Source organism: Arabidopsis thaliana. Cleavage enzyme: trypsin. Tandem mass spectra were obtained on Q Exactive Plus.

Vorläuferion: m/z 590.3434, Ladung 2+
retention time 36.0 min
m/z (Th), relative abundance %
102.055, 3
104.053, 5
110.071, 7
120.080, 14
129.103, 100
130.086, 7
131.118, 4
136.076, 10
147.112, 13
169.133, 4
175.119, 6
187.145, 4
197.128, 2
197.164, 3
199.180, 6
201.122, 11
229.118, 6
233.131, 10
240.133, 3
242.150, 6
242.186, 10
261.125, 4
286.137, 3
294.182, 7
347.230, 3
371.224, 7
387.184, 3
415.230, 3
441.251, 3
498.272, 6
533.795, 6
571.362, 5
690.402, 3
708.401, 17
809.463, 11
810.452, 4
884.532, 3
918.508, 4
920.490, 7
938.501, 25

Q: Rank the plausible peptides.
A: LKETPLGFFK
Match confidence: 0.99

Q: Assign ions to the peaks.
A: 129.103 y1-H2O; 938.501 y8; 708.401 y6; 120.080 immonium F; 147.112 y1; 809.463 y7; 242.186 b2; 371.224 b3; 130.086 y1-NH3; 920.490 y8-H2O; 294.182 y2; 498.272 y4; 533.795 y9++; 441.251 y3; 102.055 immonium E